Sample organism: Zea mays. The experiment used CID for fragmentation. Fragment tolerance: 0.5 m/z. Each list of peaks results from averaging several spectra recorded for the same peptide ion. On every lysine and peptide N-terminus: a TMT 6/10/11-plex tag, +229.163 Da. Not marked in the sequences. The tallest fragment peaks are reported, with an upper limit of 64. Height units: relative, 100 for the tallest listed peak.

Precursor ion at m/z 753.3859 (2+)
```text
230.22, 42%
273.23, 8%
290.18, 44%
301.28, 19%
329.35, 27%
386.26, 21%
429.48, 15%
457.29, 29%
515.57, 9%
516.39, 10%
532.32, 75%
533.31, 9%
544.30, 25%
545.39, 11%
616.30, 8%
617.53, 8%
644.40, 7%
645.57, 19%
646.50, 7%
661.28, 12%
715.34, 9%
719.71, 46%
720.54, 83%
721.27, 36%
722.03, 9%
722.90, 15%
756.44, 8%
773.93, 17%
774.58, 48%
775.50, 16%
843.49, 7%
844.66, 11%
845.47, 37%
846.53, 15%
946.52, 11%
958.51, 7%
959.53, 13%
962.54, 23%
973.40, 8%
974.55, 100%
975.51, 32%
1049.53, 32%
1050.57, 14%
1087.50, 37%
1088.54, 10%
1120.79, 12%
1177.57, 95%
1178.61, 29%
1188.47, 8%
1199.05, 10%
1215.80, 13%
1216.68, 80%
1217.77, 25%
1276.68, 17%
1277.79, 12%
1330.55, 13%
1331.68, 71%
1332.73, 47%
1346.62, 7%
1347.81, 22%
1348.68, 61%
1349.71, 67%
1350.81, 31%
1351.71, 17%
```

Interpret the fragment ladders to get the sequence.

Precursor neutral mass is 1504.757 Da (m/z 753.3859, charge state 2+).

The y ions, taken from the C-terminus, build up from water plus a proton (19.018):
y2 290.18: +271.16 = a gap (could be D + R, in either order)
y4 532.32: +242.14 = a gap (could be E + L/I, or N + Q, in either order)
y5 661.28: +128.96 = E
y 962.54: +301.26 = a gap (could be D + W, in either order)
y 1049.53: +86.99 = S
y 1177.57: +128.04 = a gap (could be Q, or A + G, in either order)
Last y -> MH+ (whole peptide): 328.19 = V with the terminal +229.16

b ladder (N-terminus first), start = proton (1.007):
b1 329.35: +328.34 = V with the terminal +229.16
b2 386.26: +56.91 = G
b3 457.29: +71.03 = A
b4 544.30: +87.01 = S
b5 645.57: +101.27 = T
b6 774.58: +129.01 = E
b7 845.47: +70.89 = A
b8 974.55: +129.08 = E
b9 1087.50: +112.95 = L/I
b10 1216.68: +129.18 = E
b11 1331.68: +115.00 = D
From the last b ion to the whole peptide (MH+ - H2O): 156.07 = R

Sequence matched: VGASTEAELEDR (theoretical mass 1504.757 Da). The ladders do not distinguish L from I.

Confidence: 99%
Explained peaks: 290.18 is y(2), 532.32 is y(4), 661.28 is y(5), 962.54 is y(8), 1049.53 is y(9), 1177.57 is y(11), 329.35 is b(1), 386.26 is b(2), 457.29 is b(3), 544.30 is b(4), 645.57 is b(5), 774.58 is b(6), 845.47 is b(7), 974.55 is b(8), 1087.50 is b(9), 1216.68 is b(10), 1331.68 is b(11), 273.23 is y(2)-NH3, 644.40 is y(5)-NH3, 715.34 is y(6)-NH3, 843.49 is y(7)-H2O, 756.44 is b(6)-H2O, 301.28 is a(1), 429.48 is a(3), 516.39 is a(4), 946.52 is a(8), 533.31 is y(4) 13C, 545.39 is b(4) 13C, 646.50 is b(5) 13C, 775.50 is b(6) 13C, 846.53 is b(7) 13C, 975.51 is b(8) 13C, 1050.57 is y(9) 13C, 1088.54 is b(9) 13C, 1178.61 is y(11) 13C, 1217.77 is b(10) 13C, 1332.73 is b(11) 13C